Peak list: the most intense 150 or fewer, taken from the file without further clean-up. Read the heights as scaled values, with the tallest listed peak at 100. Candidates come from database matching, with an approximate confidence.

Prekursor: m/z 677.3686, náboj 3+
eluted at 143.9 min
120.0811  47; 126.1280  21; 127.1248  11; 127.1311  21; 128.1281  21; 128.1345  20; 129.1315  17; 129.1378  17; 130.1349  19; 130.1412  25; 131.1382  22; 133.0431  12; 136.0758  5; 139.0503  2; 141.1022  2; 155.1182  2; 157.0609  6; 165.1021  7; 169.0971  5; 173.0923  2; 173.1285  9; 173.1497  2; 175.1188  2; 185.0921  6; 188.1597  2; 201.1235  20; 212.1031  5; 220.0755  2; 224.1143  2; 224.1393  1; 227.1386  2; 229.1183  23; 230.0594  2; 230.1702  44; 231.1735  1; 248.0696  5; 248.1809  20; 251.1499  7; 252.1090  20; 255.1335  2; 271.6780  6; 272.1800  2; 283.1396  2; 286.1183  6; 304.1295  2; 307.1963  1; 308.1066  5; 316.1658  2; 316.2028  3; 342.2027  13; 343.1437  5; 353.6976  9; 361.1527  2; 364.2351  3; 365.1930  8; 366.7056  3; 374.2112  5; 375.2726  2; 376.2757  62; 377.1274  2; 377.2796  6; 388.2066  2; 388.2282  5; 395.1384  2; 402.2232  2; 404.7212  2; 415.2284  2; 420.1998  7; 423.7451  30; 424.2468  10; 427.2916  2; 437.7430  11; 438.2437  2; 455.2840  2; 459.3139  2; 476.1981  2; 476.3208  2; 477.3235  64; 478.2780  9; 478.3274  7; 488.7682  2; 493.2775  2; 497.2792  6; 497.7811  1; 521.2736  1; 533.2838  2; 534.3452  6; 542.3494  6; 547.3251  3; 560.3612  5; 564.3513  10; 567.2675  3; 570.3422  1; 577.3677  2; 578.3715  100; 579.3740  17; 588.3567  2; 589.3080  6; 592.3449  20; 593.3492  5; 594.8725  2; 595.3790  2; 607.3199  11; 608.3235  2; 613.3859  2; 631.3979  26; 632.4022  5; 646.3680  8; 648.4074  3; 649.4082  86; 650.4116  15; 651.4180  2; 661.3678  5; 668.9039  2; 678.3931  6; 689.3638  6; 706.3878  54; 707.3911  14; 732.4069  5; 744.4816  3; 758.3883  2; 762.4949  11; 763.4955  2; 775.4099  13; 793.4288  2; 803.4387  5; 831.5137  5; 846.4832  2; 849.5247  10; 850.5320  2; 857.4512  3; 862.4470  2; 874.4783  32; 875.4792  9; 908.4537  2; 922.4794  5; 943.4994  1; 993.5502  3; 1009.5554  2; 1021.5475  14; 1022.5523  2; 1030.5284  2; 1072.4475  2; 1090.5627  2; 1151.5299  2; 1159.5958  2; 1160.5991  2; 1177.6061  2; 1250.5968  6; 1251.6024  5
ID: VELLHNPAFC(+57.02)SLATTK(+229.16)
ID confidence: 0.99
Calculated mass: 2029.0869 Da
Matched intensity: 81%
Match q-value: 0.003
Protein: Complement C3 (C3, P01024)
Location: 864-879
Protein's organism: Homo sapiens
Order not shown by the fragments: V1-E2
Fragment assignments:
376.2757,y1
477.3235,y2
578.3715,y3
649.4082,y4
762.4949,y5
849.5247,y6
1009.5554,y7
229.1183,b2
342.2027,b3
455.2840,b4
592.3449,b5
706.3878,b6
353.6976,b6^2
803.4387,b7
402.2232,b7^2
874.4783,b8
437.7430,b8^2
1021.5475,b9
459.3139,y2-H2O
560.3612,y3-H2O
631.3979,y4-H2O
316.2028,y4-H2O^2
744.4816,y5-H2O
831.5137,y6-H2O
689.3638,b6-NH3
857.4512,b8-NH3
1250.5968,b11-H2O
201.1235,a2
427.2916,a4
564.3513,a5
678.3931,a6
846.4832,a8
993.5502,a9
141.1022,PA-CO internal
169.0971,PA internal
173.0923,AT internal
212.1031,NP internal
220.0755,C(+57.02)S-CO internal
224.1143,HN-CO internal
230.0594,C(+57.02)S-H2O internal
248.0696,C(+57.02)S internal
251.1499,LH internal
252.1090,HN internal
283.1396,NPA internal
308.1066,FC(+57.02) internal
316.1658,PAF internal
343.1437,C(+57.02)SL-H2O internal
361.1527,C(+57.02)SL internal
364.2351,LLH internal
365.1930,LHN internal
377.1274,FC(+57.02)S-H2O internal
395.1384,FC(+57.02)S internal
420.1998,HNPA internal
476.1981,PAFC(+57.02) internal
478.2780,LLHN internal
493.2775,ELLH internal
120.0811,imm(F)
133.0431,imm(C(cam))
230.1702,tag ion
126.1280,reporter
127.1248,reporter
127.1311,reporter
128.1281,reporter
128.1345,reporter
129.1315,reporter
129.1378,reporter
130.1349,reporter
130.1412,reporter
131.1382,reporter
231.1735,tag ion 13C
377.2796,y1 13C
438.2437,b8^2 13C
478.3274,y2 13C
579.3740,y3 13C
593.3492,b5 13C
632.4022,y4-H2O 13C
650.4116,y4 13C
651.4180,y4 13C2
707.3911,b6 13C
763.4955,y5 13C
850.5320,y6 13C
875.4792,b8 13C
1022.5523,b9 13C
1251.6024,b11-H2O 13C

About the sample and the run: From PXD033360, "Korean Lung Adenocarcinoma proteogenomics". Organism of origin: Homo sapiens. Conditions of this sample: material: lung tissue; clinical group: never-smoker lung adenocarcinoma without EGFR or ALK alteration; extract: tryptic peptides, high-pH reversed-phase fraction, global proteome; fraction: 24. Proteolysis was carried out with trypsin. Instrument: Q Exactive, HCD.